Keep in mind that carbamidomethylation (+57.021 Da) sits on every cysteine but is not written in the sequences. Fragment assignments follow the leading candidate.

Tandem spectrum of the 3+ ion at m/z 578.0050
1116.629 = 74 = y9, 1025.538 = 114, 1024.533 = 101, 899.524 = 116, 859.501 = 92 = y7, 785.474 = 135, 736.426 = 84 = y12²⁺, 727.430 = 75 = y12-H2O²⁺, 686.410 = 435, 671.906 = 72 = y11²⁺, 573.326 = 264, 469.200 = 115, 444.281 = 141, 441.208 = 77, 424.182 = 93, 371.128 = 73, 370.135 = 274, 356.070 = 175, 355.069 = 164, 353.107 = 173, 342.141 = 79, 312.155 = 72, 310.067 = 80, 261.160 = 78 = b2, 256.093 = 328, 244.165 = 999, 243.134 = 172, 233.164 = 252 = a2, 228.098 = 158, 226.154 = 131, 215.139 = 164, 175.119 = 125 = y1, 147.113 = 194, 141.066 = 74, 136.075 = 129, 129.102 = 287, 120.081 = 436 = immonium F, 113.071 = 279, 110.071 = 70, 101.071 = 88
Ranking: {"FLELLEKDNTLIKR": "90%"}
Molecular formula: C79H134N20O23
Theoretical neutral mass: 1730.9931 Da
Mass error: +0.1 ppm
Explained intensity: 18%
Bond coverage: 5 of 13
Organism: Saccharomyces cerevisiae
Residues whose order the peaks leave open: F1-L2, E6-K7, D8-K13

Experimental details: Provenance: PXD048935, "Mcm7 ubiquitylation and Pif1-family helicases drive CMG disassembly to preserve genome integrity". The material is from Saccharomyces cerevisiae. Recorded for this sample: strain: W303 background; material: cell extract immunoprecipitate; time: mid S-phase; extract: IgG immunoprecipitation, gel lane cut into 40 slices. The peptides come from proteins digested with trypsin. Mass spectrometer: Orbitrap Exploris 480.